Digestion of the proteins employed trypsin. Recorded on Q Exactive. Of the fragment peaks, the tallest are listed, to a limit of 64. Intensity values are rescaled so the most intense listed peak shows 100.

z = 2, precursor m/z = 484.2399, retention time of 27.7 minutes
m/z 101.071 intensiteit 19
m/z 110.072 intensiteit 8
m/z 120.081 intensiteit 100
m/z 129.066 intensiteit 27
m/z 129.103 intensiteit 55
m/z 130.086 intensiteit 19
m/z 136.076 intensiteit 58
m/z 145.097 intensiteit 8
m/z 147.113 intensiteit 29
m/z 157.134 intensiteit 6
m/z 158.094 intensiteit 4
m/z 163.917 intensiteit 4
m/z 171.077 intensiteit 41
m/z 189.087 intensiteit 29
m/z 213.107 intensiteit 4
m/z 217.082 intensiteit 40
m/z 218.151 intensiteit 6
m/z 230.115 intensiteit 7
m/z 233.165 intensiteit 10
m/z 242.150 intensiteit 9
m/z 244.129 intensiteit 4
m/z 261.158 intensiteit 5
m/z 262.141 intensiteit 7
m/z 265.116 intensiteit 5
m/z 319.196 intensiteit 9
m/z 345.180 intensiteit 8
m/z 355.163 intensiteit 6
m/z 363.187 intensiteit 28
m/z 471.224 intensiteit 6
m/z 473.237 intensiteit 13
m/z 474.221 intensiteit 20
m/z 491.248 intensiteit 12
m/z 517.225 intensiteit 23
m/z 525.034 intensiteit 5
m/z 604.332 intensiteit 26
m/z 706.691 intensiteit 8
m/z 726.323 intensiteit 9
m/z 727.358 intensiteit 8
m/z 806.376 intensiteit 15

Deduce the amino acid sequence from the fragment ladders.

The precursor, m/z 484.2399 with charge state 2+, has neutral mass 966.465 Da.

Start at 19.018 (water plus a proton) and follow the y series from the C-terminus:
y1 147.113: +128.095 = K
y2 262.141: +115.028 = D
y3 363.187: +101.046 = T
y4 491.248: +128.061 = Q
y5 604.332: +113.084 = L/I
From the last y ion to the whole peptide (MH+): 363.14 = a gap of unknown composition

Partial sequence: [gap 363.14]LQTDK. Mass does not tell L from I, so L stands for either.

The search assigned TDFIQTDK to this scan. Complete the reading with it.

Gap 363.14 -> TDF (363.143)
Peptide mass: 966.466 Da (calculated).

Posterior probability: 0.99
Peak assignments: 101.071 imm Q, 120.081 imm F, 129.103 y1-H2O, 130.086 y1-NH3, 147.113 y1, 189.087 a2, 217.082 b2, 230.115 int. QT, 242.150 int. IQ, 244.129 y2-H2O, 262.141 y2, 345.180 y3-H2O, 363.187 y3, 473.237 y4-H2O, 474.221 y4-NH3, 491.248 y4, 604.332 y5